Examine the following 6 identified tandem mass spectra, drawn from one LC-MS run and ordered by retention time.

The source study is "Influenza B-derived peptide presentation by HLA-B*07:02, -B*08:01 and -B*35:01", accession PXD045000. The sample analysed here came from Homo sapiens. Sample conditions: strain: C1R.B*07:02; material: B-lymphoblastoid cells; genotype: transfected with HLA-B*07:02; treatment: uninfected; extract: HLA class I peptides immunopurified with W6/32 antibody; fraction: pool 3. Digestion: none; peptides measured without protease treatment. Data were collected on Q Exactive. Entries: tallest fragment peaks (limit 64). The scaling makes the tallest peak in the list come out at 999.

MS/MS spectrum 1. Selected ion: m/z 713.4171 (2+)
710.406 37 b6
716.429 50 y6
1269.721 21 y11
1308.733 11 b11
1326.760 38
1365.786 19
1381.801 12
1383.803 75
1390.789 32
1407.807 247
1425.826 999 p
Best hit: RPRGKDERLVTV [90%]
Modified residues: none
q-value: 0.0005
Residues whose order the peaks leave open: P2-D6, E7-T11

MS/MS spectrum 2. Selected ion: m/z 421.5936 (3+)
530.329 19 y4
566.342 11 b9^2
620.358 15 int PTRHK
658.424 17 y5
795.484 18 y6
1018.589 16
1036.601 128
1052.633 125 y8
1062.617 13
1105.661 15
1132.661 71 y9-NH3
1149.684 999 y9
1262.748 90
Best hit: LPTRHKIREL [99%]
Modified residues: none
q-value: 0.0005
Residues whose order the peaks leave open: T3-R4, I7-E9

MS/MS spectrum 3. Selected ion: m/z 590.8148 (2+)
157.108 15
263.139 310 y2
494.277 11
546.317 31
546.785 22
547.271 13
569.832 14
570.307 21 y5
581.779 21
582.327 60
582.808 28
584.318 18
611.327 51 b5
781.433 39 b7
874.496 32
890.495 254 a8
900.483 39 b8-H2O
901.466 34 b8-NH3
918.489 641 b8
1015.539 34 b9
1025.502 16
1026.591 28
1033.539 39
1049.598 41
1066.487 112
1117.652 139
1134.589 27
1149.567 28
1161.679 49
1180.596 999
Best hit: RPKNDLGHPF [90%]
Modified residues: none
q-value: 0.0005
Residues whose order the peaks leave open: R1-D5, L6-G7

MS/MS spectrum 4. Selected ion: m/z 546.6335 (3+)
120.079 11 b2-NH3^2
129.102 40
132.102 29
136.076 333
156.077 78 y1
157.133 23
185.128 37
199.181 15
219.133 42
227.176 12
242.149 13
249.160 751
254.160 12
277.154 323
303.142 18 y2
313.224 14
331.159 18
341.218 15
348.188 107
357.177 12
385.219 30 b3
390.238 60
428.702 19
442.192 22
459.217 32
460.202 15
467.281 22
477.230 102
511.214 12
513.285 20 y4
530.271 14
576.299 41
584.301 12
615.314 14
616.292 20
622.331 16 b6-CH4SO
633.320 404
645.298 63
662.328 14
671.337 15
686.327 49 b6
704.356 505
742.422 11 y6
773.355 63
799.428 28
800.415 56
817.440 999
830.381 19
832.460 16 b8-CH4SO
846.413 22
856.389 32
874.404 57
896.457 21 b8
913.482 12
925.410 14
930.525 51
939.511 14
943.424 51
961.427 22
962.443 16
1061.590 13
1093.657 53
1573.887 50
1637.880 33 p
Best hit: RVEPM[Oxidation]GPLKTPLFH [90%]
Modified residues: oxidation on M5
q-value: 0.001
Residues whose order the peaks leave open: R1-E3, P4-G6, P7-L8, K9-T10, P11-L12
Further peaks fit a co-eluting peptide: RPFEDQTSL [z=2] - 132.10: y1, 219.13: y2, 254.16: b2, 530.27: b4, 645.30: b5, 773.36: b6, 874.40: b7, 961.43: b8

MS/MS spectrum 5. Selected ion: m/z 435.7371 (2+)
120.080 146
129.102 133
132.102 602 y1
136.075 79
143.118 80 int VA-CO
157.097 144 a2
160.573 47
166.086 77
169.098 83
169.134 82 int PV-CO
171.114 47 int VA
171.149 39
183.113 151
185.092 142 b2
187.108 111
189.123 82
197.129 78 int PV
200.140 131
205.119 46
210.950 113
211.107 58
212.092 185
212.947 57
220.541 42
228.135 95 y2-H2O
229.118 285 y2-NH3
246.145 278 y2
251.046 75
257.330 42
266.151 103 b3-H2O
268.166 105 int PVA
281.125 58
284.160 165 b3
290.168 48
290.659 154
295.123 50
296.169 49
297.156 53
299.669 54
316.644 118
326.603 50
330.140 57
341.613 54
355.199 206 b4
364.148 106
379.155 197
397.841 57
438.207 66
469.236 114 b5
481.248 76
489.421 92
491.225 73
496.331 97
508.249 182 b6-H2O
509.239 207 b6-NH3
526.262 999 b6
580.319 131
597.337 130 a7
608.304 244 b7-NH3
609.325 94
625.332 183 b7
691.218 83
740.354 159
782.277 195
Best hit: SPVANGVNL [99%]
Modified residues: none
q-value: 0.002
Residues whose order the peaks leave open: S1-P2

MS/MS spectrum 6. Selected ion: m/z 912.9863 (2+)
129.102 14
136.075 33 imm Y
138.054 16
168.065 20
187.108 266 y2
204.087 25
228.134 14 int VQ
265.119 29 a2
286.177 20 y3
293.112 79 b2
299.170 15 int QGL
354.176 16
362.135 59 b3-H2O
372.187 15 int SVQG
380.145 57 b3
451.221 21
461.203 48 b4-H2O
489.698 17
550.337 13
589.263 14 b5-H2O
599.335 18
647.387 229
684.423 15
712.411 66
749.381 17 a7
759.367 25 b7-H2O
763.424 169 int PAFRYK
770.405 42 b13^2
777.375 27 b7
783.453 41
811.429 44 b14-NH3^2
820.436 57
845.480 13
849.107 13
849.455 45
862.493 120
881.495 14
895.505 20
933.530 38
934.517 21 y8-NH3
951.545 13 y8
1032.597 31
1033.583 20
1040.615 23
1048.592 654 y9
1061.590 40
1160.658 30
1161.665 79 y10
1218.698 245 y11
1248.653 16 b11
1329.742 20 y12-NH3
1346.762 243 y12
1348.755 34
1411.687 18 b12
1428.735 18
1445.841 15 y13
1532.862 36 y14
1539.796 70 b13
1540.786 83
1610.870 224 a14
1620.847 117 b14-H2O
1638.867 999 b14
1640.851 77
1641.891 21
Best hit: YESVQGLPAFRYKVPA [99%]
Modified residues: none
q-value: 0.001
Residues whose order the peaks leave open: Y1-E2, A9-R11, P15-A16